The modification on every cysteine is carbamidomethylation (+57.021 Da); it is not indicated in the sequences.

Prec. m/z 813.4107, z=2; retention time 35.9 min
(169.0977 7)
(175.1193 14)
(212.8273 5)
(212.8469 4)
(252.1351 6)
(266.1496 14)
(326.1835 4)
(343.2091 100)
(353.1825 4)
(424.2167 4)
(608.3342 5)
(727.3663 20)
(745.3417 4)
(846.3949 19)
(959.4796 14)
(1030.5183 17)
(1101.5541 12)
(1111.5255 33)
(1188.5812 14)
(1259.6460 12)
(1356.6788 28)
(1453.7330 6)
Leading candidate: ATPPASAALTSEADPAR
ID confidence: firm, 99%
Monoisotopic mass: 1624.8057 Da | Precursor mass error: +0.7 ppm | Cleavages seen: 10 of 16 | Stretches of unproven order: A1-T2, P4-A5, S11-D14, P15-A16
Fragment matches:
169.0977 internal PA
175.1193 y1
252.1351 b3-H2O
266.1496 internal PPA
326.1835 y3-NH3
343.2091 y3
353.1825 internal PPAS
424.2167 internal PPASA
727.3663 y15++
745.3417 y7
846.3949 y8
959.4796 y9
1030.5183 y10
1101.5541 y11
1188.5812 y12
1356.6788 y14
1453.7330 y15

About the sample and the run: The sample comes from Microbacterium sp. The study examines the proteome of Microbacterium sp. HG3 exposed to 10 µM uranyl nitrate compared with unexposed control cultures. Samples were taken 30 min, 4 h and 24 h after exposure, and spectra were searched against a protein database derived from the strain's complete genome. The sample: strain: HG3. The sample was digested using trypsin. The instrument in this experiment was Q Exactive HF.